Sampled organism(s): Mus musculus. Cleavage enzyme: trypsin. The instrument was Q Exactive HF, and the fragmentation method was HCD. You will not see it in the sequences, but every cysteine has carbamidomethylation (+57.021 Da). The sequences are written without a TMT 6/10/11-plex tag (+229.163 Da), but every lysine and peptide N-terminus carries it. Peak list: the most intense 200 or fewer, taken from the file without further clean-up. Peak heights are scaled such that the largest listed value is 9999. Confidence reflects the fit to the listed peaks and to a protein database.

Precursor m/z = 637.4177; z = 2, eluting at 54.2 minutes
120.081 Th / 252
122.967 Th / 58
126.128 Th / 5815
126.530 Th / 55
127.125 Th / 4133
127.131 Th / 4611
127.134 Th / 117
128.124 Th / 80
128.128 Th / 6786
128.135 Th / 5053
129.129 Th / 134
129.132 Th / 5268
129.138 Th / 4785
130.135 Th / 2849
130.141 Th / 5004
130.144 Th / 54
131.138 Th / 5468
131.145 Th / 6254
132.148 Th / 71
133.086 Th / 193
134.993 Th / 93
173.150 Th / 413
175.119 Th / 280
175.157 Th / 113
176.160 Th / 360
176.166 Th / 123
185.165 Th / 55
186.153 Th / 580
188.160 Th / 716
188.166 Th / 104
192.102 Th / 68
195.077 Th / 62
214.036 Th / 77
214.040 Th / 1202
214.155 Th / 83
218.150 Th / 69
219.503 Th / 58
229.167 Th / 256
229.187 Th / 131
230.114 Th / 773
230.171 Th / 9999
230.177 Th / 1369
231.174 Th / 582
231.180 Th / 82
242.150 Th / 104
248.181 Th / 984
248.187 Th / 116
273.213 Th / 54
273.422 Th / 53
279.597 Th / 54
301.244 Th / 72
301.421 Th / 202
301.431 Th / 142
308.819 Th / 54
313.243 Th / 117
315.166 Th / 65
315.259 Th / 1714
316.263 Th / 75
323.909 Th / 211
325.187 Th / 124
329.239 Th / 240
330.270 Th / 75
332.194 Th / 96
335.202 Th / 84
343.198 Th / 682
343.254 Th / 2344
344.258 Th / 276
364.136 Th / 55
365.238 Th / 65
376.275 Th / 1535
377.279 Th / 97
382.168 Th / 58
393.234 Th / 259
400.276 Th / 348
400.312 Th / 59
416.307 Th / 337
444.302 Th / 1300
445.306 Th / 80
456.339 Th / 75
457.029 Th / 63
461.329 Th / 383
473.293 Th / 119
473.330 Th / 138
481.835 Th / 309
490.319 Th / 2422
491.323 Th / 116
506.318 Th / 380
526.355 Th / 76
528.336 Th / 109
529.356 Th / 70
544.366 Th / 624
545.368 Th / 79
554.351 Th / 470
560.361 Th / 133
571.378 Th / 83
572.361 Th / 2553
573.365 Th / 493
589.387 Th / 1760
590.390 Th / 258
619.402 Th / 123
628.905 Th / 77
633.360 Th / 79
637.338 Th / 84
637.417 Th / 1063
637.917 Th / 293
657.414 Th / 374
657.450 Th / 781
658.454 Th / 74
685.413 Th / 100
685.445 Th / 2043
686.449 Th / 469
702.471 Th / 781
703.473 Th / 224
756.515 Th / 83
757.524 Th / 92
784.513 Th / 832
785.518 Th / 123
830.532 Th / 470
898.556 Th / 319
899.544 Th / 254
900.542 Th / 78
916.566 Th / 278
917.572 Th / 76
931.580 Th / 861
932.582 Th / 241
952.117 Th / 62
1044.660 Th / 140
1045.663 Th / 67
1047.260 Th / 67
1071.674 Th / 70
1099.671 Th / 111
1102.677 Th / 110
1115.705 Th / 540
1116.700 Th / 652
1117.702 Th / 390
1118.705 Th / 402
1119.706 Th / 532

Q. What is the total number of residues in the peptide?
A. A total of 7 residues.

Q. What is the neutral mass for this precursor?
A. A neutral mass of 1272.821 Da follows from (m/z − 1.00728) × 2.

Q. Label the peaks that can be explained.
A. 230.17 -> whole tag, 128.13 -> tag reporter, 131.15 -> tag reporter, 126.13 -> tag reporter, 131.14 -> tag reporter, 129.13 -> tag reporter, 128.14 -> tag reporter, 130.14 -> tag reporter, 129.14 -> tag reporter, 127.13 -> tag reporter, 127.13 -> tag reporter, 130.14 -> tag reporter, 572.36 -> b3, 490.32 -> y2, 343.25 -> b1, 685.45 -> b4, 589.39 -> y3, 315.26 -> a1, 376.28 -> y1, 444.30 -> b2, 637.42 -> precursor++, 931.58 -> y6, 784.51 -> b5, 657.45 -> a4, 702.47 -> y4, 230.11 -> int TQ, 343.20 -> int TQL, 544.37 -> a3, 231.17 -> whole tag isotope, 573.37 -> b3 isotope, 554.35 -> b3-H2O, 830.53 -> y5, 686.45 -> b4 isotope, 416.31 -> a2, 898.56 -> b6, 637.92 -> precursor++ isotope, 344.26 -> b1 isotope, 590.39 -> y3 isotope, 932.58 -> y6 isotope, 703.47 -> y4 isotope, 129.13 -> tag reporter, 325.19 -> int TQL-H2O, 785.52 -> b5 isotope, 473.29 -> y2-NH3, 127.13 -> tag reporter, 491.32 -> y2 isotope, 242.15 -> int QL, 377.28 -> y1 isotope, 571.38 -> y3-H2O, 214.16 -> int QL-CO, 756.52 -> a5, 128.12 -> tag reporter, 445.31 -> b2 isotope, 545.37 -> a3 isotope, 628.91 -> precursor-NH3++, 316.26 -> a1 isotope, 658.45 -> a4 isotope, 132.15 -> tag reporter isotope, 130.14 -> tag reporter

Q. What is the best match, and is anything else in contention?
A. LTQLVNK
Probability: 0.99
Other possibilities: none

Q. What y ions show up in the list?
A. y1, y2, y3, y4, y5 and y6.

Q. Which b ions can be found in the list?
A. b1, b2, b3, b4, b5 and b6.